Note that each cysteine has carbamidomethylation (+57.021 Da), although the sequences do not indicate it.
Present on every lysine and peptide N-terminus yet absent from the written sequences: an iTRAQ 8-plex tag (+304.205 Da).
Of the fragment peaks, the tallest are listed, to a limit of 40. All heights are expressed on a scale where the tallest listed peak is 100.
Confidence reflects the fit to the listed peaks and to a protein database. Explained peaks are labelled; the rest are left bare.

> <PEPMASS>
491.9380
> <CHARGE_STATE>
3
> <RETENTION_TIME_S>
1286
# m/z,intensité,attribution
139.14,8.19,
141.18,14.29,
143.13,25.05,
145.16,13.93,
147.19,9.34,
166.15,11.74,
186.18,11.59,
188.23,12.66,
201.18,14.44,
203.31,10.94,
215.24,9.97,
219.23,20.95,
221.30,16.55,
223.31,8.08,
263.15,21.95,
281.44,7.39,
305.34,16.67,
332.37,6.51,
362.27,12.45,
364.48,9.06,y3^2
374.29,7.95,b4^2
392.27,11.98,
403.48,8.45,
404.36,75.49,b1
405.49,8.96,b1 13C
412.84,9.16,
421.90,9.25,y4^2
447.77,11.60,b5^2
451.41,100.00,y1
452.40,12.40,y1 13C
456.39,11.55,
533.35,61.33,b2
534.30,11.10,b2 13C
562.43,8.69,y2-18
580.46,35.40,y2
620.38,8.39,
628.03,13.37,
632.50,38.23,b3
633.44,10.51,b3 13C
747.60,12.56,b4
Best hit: VEVDM(ox)EK (99%)
Precursor error: -5.7 ppm

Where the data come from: The sample was taken from Rattus rattus. Sample conditions: material: INS-1E insulinoma cells; strain: INS-1E. The proteins were cleaved with trypsin. Fragmentation by CID; spectra measured on LTQ Orbitrap Velos. Fragment tolerance: 0.5 m/z.